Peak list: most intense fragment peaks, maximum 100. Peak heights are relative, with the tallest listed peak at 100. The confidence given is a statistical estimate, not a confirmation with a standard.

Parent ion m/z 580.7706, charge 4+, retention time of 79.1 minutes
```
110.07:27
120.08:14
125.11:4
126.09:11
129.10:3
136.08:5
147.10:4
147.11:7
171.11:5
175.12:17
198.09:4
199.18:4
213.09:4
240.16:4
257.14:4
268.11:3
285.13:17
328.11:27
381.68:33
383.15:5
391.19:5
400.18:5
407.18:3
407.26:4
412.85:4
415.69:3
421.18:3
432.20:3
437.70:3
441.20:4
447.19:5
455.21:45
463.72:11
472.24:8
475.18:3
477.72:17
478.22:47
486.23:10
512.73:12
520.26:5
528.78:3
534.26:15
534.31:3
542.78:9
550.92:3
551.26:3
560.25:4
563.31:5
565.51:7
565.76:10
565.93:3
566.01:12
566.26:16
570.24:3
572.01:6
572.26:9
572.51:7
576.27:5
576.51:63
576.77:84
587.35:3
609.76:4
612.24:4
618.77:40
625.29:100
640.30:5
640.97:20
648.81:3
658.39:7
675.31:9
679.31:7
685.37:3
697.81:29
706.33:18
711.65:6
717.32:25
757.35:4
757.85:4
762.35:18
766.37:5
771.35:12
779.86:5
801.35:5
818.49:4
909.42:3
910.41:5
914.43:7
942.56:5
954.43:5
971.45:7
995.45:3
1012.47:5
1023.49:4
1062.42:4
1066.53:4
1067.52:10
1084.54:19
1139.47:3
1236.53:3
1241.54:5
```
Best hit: unidentified
Neutral mass: 2319.053 Da

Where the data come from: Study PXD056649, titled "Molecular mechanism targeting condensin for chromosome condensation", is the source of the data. The sample was taken from Saccharomyces cerevisiae. Recorded for this sample: material: recombinant Sgo1 (350-590) with Ycg1 (6-932, delta 499-555)-Brn1 (384-529); treatment: BS3 crosslinking; extract: gel band, trypsin digest. Digest: trypsin. Acquisition instrument: Orbitrap Fusion Lumos.